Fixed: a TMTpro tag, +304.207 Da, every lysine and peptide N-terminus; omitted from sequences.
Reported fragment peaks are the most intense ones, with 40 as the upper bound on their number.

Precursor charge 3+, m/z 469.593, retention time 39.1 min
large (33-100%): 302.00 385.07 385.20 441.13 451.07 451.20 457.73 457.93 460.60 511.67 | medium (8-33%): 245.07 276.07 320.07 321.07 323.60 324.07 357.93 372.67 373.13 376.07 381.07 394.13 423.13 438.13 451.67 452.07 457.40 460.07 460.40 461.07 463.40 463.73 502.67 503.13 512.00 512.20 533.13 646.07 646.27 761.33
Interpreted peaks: 385.20 -> y3 +PLR | 533.13 -> b2 +VE | 511.67 -> b6 2+ | 376.07 -> a1 | 381.07 -> y6 2+ or b4 2+ | 438.13 -> b5 2+ or y7 2+ | 502.67 -> b6-H2O 2+ or y8 2+ | 646.07 -> y5 or b3 | 761.33 -> b4 or y6 | 463.73 -> p-H2O 3+
Match: VELDNM(ox)PLR
Confidence: 99%
Close rivals: none in contention
Modifications: oxidation on M6; Chemical formula: C54[13C]7H104N14[15N]2O19S; Theoretical neutral mass: 1405.7560 Da; Bonds covered: 2 of 8; From protein: Non-POU domain-containing octamer-binding protein (NONO, Q15233); Observed mass: 1405.757 Da; Order taken from the database: V1-E2, L3-M6, P7-R9

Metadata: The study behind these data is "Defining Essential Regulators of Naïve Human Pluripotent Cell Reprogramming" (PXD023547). Sample source (organism): Homo sapiens. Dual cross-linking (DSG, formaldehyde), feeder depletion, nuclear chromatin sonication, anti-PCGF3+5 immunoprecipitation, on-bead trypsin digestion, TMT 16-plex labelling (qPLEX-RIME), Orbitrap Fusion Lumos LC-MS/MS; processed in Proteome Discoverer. Experimental condition: material: pluripotent stem cell chromatin; extract: anti-PCGF3+5 chromatin immunoprecipitation (RIME). Digestion: trypsin. The measurements used Orbitrap Fusion Lumos as the mass spectrometer and CID for fragmentation. Expect fragment mass errors of up to 0.5 m/z.